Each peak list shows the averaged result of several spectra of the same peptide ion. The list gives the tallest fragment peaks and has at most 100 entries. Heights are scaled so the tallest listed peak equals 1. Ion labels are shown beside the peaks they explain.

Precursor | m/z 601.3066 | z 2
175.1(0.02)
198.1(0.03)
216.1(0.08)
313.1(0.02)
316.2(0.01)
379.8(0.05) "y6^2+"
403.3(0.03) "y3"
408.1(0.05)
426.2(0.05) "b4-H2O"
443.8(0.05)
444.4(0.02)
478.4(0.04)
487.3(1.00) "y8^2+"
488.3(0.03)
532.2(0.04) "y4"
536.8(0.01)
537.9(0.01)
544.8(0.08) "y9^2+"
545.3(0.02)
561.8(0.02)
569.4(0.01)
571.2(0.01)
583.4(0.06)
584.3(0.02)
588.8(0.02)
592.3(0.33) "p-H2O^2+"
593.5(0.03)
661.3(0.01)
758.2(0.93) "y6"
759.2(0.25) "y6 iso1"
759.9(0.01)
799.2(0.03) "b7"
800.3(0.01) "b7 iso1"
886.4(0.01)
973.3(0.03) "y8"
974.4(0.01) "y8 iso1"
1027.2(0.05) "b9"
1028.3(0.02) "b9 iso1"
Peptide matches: {"IDSKPEELDR": 0.99}
Matched intensity: 83%
Bonds covered: 6 of 9
Stretches of unproven order: S3-K4, P5-E6, L8-D9

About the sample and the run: Sample: Escherichia coli. Method used for fragmentation: CID. Fragment masses are of low resolution, good to about 0.5 m/z.